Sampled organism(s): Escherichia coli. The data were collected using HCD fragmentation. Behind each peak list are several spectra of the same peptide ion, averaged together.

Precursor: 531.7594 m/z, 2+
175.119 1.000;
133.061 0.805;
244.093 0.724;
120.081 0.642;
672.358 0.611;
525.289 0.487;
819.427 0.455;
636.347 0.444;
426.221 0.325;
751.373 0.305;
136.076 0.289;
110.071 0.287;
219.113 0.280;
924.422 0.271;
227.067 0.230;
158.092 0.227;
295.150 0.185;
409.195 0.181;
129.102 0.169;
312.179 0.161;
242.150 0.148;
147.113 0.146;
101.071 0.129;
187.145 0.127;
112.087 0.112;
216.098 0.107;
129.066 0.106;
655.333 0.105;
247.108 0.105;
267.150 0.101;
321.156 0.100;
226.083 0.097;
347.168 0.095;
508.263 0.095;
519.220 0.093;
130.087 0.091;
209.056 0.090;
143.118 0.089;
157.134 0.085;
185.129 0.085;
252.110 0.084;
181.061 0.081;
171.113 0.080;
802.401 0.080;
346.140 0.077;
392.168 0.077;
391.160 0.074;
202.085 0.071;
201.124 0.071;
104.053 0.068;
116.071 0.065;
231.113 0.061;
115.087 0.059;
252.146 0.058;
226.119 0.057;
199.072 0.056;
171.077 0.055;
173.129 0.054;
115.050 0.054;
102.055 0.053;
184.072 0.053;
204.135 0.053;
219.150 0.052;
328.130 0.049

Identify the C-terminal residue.
That is arginine (R).

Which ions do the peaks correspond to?
y1 175.119, y2 312.179, y3 426.221, y4 525.289, y5 672.358, y6 819.427, b2 244.093, b3 391.160, y1-NH3 158.092, y2-NH3 295.150, y3-NH3 409.195, y4-NH3 508.263, y5-NH3 655.333, y6-NH3 802.401, b2-H2O 226.083, b2-NH3 227.067, a2 216.098, int. NH 252.110, imm. Q 101.071, imm. H 110.071, imm. R-NH3 112.087, imm. F 120.081

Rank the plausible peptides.
DQFFVNHR [near certain]

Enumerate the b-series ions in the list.
b2 and b3.

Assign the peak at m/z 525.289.
mz=525.289; ion=y4; description=the last 4 residues (VNHR), charge 1+

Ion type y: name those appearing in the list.
y1, y2, y3, y4, y5 and y6.

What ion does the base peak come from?
mz=175.119; ion=y1; description=the last residue (R), charge 1+